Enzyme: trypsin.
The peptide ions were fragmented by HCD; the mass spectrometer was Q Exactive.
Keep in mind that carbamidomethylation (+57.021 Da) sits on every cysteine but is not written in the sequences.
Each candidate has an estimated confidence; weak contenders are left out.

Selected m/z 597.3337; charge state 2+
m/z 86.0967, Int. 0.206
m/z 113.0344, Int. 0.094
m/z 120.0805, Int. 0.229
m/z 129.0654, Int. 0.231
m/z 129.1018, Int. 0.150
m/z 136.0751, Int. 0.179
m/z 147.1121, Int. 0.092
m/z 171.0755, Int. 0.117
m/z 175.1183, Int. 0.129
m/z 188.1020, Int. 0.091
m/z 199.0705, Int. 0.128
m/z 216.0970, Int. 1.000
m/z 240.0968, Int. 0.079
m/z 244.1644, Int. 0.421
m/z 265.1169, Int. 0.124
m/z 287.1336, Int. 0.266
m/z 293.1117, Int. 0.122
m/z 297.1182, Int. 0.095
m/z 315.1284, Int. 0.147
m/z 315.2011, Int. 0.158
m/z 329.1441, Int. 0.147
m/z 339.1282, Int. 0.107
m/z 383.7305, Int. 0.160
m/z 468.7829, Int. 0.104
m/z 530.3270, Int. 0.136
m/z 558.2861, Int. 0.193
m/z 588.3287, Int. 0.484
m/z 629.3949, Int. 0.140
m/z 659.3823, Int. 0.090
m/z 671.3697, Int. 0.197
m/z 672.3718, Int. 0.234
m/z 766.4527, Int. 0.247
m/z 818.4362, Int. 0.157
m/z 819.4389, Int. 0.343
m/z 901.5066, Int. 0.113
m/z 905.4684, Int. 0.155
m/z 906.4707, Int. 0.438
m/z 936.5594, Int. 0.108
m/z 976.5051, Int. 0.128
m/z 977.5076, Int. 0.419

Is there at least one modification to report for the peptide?
No, none to report.

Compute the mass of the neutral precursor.
Take the m/z, subtract 1.00728, multiply what remains by 2, and you get 1192.653 Da.

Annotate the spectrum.
| m/z | ion |
|---|---|
| 175.1183 | y1 |
| 530.3270 | y4 |
| 629.3949 | y5 |
| 315.2011 | y5++ |
| 766.4527 | y6 |
| 383.7305 | y6++ |
| 936.5594 | y8 |
| 468.7829 | y8++ |
| 315.1284 | b3 |
| 240.0968 | b2-H2O |
| 297.1182 | b3-H2O |
| 287.1336 | a3 |
| 588.3287 | precursor-H2O++ |
| 86.0967 | immonium L/I |

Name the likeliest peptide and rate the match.
EQGIHVLLER - 0.99